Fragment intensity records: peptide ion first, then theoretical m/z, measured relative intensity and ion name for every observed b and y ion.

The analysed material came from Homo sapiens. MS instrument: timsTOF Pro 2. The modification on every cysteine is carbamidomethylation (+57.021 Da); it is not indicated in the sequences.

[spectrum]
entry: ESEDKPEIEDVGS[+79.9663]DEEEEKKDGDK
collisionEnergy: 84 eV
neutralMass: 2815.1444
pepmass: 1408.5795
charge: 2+
| ProductMz | I | ion |
| ---: | ---: | ---: |
| 262.140 | 22 | y2 |
| 319.161 | 59 | y3 |
| 346.124 | 25 | b3 |
| 434.188 | 98 | y4 |
| 461.151 | 39 | b4 |
| 562.283 | 100 | y5 |
| 589.246 | 34 | b5 |
| 686.299 | 22 | b6 |
| 690.378 | 66 | y6 |
| 815.342 | 49 | b7 |
| 819.421 | 35 | y7 |
| 928.426 | 26 | b8 |
| 948.463 | 14 | y8 |
| 1057.468 | 16 | b9 |
| 1077.506 | 29 | y9 |
| 1172.495 | 21 | b10 |
| 1206.548 | 30 | y10 |
| 1271.564 | 28 | b11 |
| 1321.575 | 22 | y11 |
| 1328.585 | 27 | b12 |
| 1545.595 | 22 | y13 |
| 1644.664 | 13 | y14 |

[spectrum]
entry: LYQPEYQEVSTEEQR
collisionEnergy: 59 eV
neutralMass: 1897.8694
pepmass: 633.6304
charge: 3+
| ProductMz | I | ion |
| ---: | ---: | ---: |
| 175.119 | 18 | y1 |
| 277.155 | 9 | b2 |
| 303.178 | 22 | y2 |
| 375.175 | 7 | y6^2+ |
| 405.213 | 15 | b3 |
| 432.220 | 16 | y3 |
| 561.263 | 24 | y4 |
| 631.309 | 16 | b5 |
| 662.310 | 36 | y5 |
| 699.313 | 3 | y11^2+ |
| 747.839 | 11 | y12^2+ |
| 749.342 | 100 | y6 |
| 794.372 | 9 | b6 |
| 848.411 | 46 | y7 |
| 922.430 | 10 | b7 |
| 977.453 | 16 | y8 |
| 1051.473 | 7 | b8 |
| 1105.512 | 7 | y9 |
| 1268.575 | 6 | y10 |
| 1397.618 | 6 | y11 |

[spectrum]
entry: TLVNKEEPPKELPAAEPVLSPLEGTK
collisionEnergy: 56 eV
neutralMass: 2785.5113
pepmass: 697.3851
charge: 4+
| ProductMz | I | ion |
| ---: | ---: | ---: |
| 305.182 | 100 | y3 |
| 434.225 | 85 | y4 |
| 456.245 | 67 | b8^2+ |
| 520.803 | 66 | y10^2+ |
| 547.309 | 75 | y5 |
| 556.345 | 60 | b5 |
| 644.361 | 69 | y6 |
| 685.388 | 73 | b6 |
| 731.393 | 99 | y7 |
| 814.430 | 44 | b7 |
| 844.477 | 60 | y8 |
| 911.483 | 23 | b8 |
| 943.546 | 53 | y9 |
| 1040.599 | 59 | y10 |
| 1051.573 | 91 | y20^2+ |

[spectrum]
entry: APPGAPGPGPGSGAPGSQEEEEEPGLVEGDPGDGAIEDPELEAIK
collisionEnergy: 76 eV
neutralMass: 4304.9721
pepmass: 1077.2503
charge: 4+
| ProductMz | I | ion |
| ---: | ---: | ---: |
| 260.197 | 8 | y2 |
| 266.150 | 12 | b3 |
| 323.171 | 27 | b4 |
| 331.234 | 25 | y3 |
| 394.208 | 74 | b5 |
| 400.232 | 10 | y7^2+ |
| 457.745 | 13 | y8^2+ |
| 460.277 | 44 | y4 |
| 491.261 | 11 | b6 |
| 522.266 | 10 | y9^2+ |
| 548.283 | 19 | b7 |
| 573.361 | 30 | y5 |
| 578.808 | 8 | y10^2+ |
| 645.336 | 10 | b8 |
| 700.351 | 6 | y13^2+ |
| 702.357 | 21 | b9 |
| 702.403 | 4 | y6 |
| 777.388 | 56 | y15^2+ |
| 799.410 | 16 | b10 |
| 799.456 | 62 | y7 |
| 834.902 | 6 | y16^2+ |
| 856.431 | 18 | b11 |
| 863.413 | 12 | y17^2+ |
| 914.483 | 39 | y8 |
| 927.934 | 5 | y18^2+ |
| 943.463 | 15 | b12 |
| 977.468 | 3 | y19^2+ |
| 1000.485 | 16 | b13 |
| 1034.010 | 1 | y20^2+ |
| 1043.526 | 55 | y9 |
| 1071.522 | 100 | b14 |
| 1111.047 | 38 | y22^2+ |
| 1156.610 | 25 | y10 |
| 1168.575 | 5 | b15 |
| 1175.568 | 7 | y23^2+ |
| 1225.596 | 11 | b16 |
| 1227.647 | 9 | y11 |
| 1240.090 | 6 | y24^2+ |
| 1284.668 | 19 | y12 |
| 1304.611 | 6 | y25^2+ |
| 1312.628 | 9 | b17 |
| 1369.132 | 3 | y26^2+ |
| 1399.695 | 8 | y13 |
| 1440.687 | 12 | b18 |
| 1456.717 | 10 | y14 |
| 1553.769 | 26 | y15 |
| 1569.710 | 5 | y30^2+ |
| 1569.729 | 6 | b19 |
| 1618.236 | 7 | y31^2+ |
| 1668.796 | 5 | y16 |
| 1698.772 | 7 | b20 |
| 1725.781 | 8 | y34^2+ |
| 1725.818 | 9 | y17 |
| 1827.814 | 3 | b21 |
| 1854.860 | 3 | y18 |
| 1953.929 | 1 | y19 |
| 1956.857 | 6 | b22 |
| 1956.893 | 8 | y40^2+ |

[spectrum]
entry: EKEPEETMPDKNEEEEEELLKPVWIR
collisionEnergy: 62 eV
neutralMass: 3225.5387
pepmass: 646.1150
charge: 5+
| ProductMz | I | ion |
| ---: | ---: | ---: |
| 335.705 | 100 | y5^2+ |
| 474.282 | 71 | y3 |
| 484.240 | 68 | b4 |
| 573.351 | 59 | y4 |
| 577.358 | 47 | y9^2+ |
| 670.404 | 50 | y5 |
| 911.583 | 14 | y7 |
| 1024.667 | 30 | y8 |
| 1037.426 | 63 | b17^2+ |
| 1153.709 | 26 | y9 |
| 1540.837 | 30 | y12 |

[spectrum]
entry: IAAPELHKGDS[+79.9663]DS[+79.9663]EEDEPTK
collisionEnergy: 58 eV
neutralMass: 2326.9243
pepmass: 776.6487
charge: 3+
| ProductMz | I | ion |
| ---: | ---: | ---: |
| 185.128 | 43 | b2 |
| 248.160 | 19 | y2 |
| 256.166 | 49 | b3 |
| 345.213 | 100 | y3 |
| 474.256 | 20 | y4 |
| 482.261 | 34 | b5 |
| 589.283 | 68 | y5 |
| 657.790 | 30 | b12^2+ |
| 718.325 | 26 | y6 |
| 732.404 | 40 | b7 |
| 798.771 | 30 | y13^2+ |
| 847.368 | 33 | y7 |
| 867.301 | 33 | y14^2+ |
| 870.332 | 5 | b15^2+ |
| 923.843 | 32 | y15^2+ |
| 988.364 | 31 | y16^2+ |
| 1014.366 | 14 | y8 |
| 1036.890 | 32 | y17^2+ |
| 1072.409 | 25 | y18^2+ |
| 1199.546 | 11 | b11 |
| 1468.440 | 12 | y12 |

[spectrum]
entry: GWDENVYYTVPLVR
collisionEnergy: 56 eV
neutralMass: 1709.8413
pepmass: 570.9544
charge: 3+
| ProductMz | I | ion |
| ---: | ---: | ---: |
| 242.666 | 34 | y4^2+ |
| 244.108 | 37 | b2 |
| 274.187 | 46 | y2 |
| 359.135 | 18 | b3 |
| 387.271 | 68 | y3 |
| 484.324 | 100 | y4 |
| 488.178 | 34 | b4 |
| 583.393 | 35 | y5 |
| 684.440 | 63 | y6 |
| 701.289 | 32 | b6 |
| 847.504 | 90 | y7 |
| 864.352 | 19 | b7 |
| 1010.567 | 35 | y8 |

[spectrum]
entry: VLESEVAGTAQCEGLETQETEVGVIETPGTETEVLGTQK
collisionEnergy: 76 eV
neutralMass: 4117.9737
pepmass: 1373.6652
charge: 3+
| ProductMz | I | ion |
| ---: | ---: | ---: |
| 213.160 | 43 | b2 |
| 429.234 | 19 | b4 |
| 433.241 | 44 | y4 |
| 546.325 | 43 | y5 |
| 558.277 | 31 | b5 |
| 630.328 | 78 | y12^2+ |
| 645.393 | 28 | y6 |
| 657.345 | 29 | b6 |
| 680.851 | 38 | y13^2+ |
| 728.383 | 31 | b7 |
| 774.436 | 29 | y7 |
| 785.404 | 37 | b8 |
| 875.483 | 84 | y8 |
| 886.452 | 46 | b9 |
| 957.489 | 66 | b10 |
| 1004.526 | 42 | y9 |
| 1085.547 | 52 | b11 |
| 1105.573 | 7 | y10 |
| 1162.595 | 30 | y11 |
| 1223.613 | 22 | y23^2+ |
| 1245.578 | 40 | b12 |
| 1259.648 | 100 | y12 |
| 1360.695 | 37 | y13 |
| 1373.188 | 17 | y26^2+ |
| 1374.621 | 63 | b13 |
| 1431.642 | 23 | b14 |
| 1489.738 | 18 | y14 |
| 1544.726 | 25 | b15 |
| 1602.822 | 29 | y15 |
| 1673.769 | 21 | b16 |
| 1758.912 | 7 | y17 |
| 1857.980 | 17 | y18 |

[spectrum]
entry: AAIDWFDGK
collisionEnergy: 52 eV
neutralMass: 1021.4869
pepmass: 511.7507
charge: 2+
| ProductMz | I | ion |
| ---: | ---: | ---: |
| 204.134 | 100 | y2 |
| 319.161 | 75 | y3 |
| 466.230 | 78 | y4 |
| 652.309 | 49 | y5 |
| 767.336 | 25 | y6 |
| 880.420 | 68 | y7 |

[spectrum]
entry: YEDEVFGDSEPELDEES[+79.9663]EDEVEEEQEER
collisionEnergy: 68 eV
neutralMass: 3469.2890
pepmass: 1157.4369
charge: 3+
| ProductMz | I | ion |
| ---: | ---: | ---: |
| 293.113 | 85 | b2 |
| 304.162 | 40 | y2 |
| 408.140 | 40 | b3 |
| 410.178 | 36 | y6^2+ |
| 433.204 | 40 | y3 |
| 537.183 | 63 | b4 |
| 561.263 | 87 | y4 |
| 636.251 | 47 | b5 |
| 690.305 | 31 | y5 |
| 783.320 | 36 | b6 |
| 819.348 | 100 | y6 |
| 840.341 | 33 | b7 |
| 858.810 | 19 | y13^2+ |
| 948.391 | 87 | y7 |
| 955.368 | 33 | b8 |
| 1037.386 | 63 | y16^2+ |
| 1042.400 | 43 | b9 |
| 1047.459 | 29 | y8 |
| 1101.908 | 75 | y17^2+ |
| 1150.434 | 44 | y18^2+ |
| 1171.443 | 52 | b10 |
| 1176.501 | 8 | y9 |
| 1258.471 | 44 | y20^2+ |
| 1291.528 | 36 | y10 |
| 1344.496 | 49 | y22^2+ |
| 1397.538 | 10 | b12 |
| 1418.030 | 94 | y23^2+ |
| 1420.571 | 28 | y11 |
| 1510.622 | 15 | b13 |
| 1589.599 | 19 | y26^2+ |
| 1625.649 | 64 | b14 |
| 1754.692 | 28 | b15 |
| 1845.655 | 18 | y14 |

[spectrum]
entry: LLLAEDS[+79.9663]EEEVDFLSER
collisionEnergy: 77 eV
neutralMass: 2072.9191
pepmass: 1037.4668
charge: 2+
| ProductMz | I | ion |
| ---: | ---: | ---: |
| 175.119 | 32 | y1 |
| 227.175 | 100 | b2 |
| 304.162 | 25 | y2 |
| 340.259 | 36 | b3 |
| 391.194 | 68 | y3 |
| 411.297 | 23 | b4 |
| 504.278 | 64 | y4 |
| 540.339 | 36 | b5 |
| 651.346 | 70 | y5 |
| 655.366 | 20 | b6 |
| 766.373 | 45 | y6 |
| 865.441 | 49 | y7 |
| 994.484 | 23 | y8 |
| 1080.450 | 25 | b9 |
| 1123.527 | 42 | y9 |
| 1209.492 | 24 | b10 |
| 1252.569 | 18 | y10 |
| 1308.561 | 16 | b11 |
| 1419.568 | 14 | y11 |
| 1423.588 | 11 | b12 |
| 1534.594 | 39 | y12 |
| 1570.656 | 11 | b13 |
| 1663.637 | 9 | y13 |
| 1683.740 | 9 | b14 |
| 1734.674 | 9 | y14 |
| 1847.758 | 4 | y15 |
| 1960.842 | 15 | y16 |

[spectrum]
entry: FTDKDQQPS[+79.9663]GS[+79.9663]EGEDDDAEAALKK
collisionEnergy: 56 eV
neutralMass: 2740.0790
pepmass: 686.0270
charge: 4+
| ProductMz | I | ion |
| ---: | ---: | ---: |
| 249.123 | 58 | b2 |
| 275.208 | 18 | y2 |
| 364.150 | 17 | b3 |
| 368.169 | 58 | b6^2+ |
| 388.292 | 71 | y3 |
| 423.240 | 35 | y8^2+ |
| 459.329 | 40 | y4 |
| 492.245 | 33 | b4 |
| 530.366 | 100 | y5 |
| 538.267 | 26 | y10^2+ |
| 564.224 | 23 | b9^2+ |
| 607.272 | 16 | b5 |
| 631.299 | 52 | y12^2+ |
| 659.409 | 42 | y6 |
| 695.820 | 54 | y13^2+ |
| 730.446 | 89 | y7 |
| 735.331 | 45 | b6 |
| 779.319 | 43 | y14^2+ |
| 807.830 | 38 | y15^2+ |
| 845.473 | 63 | y8 |
| 863.389 | 49 | b7 |
| 960.500 | 37 | y9 |
| 1075.527 | 19 | y10 |
| 1204.569 | 33 | y11 |
| 1261.591 | 37 | y12 |

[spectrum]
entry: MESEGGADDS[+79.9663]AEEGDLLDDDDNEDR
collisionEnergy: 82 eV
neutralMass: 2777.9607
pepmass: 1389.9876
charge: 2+
| ProductMz | I | ion |
| ---: | ---: | ---: |
| 261.090 | 54 | b2 |
| 290.146 | 22 | y2 |
| 348.122 | 25 | b3 |
| 419.188 | 61 | y3 |
| 477.165 | 30 | b4 |
| 533.231 | 69 | y4 |
| 534.186 | 13 | b5 |
| 591.208 | 19 | b6 |
| 648.258 | 100 | y5 |
| 662.245 | 18 | b7 |
| 763.285 | 84 | y6 |
| 777.272 | 31 | b8 |
| 878.312 | 56 | y7 |
| 892.299 | 12 | b9 |
| 993.339 | 75 | y8 |
| 1059.297 | 5 | b10 |
| 1106.423 | 29 | y9 |
| 1130.334 | 6 | b11 |
| 1219.507 | 36 | y10 |
| 1259.377 | 14 | b12 |
| 1334.534 | 21 | y11 |
| 1388.420 | 2 | b13 |
| 1391.556 | 24 | y12 |
| 1445.441 | 6 | b14 |
| 1520.598 | 28 | y13 |
| 1560.468 | 8 | b15 |
| 1649.641 | 22 | y14 |
| 1673.552 | 7 | b16 |
| 1720.678 | 10 | y15 |
| 1786.636 | 3 | b17 |
| 1887.676 | 2 | y16 |
| 1901.663 | 10 | b18 |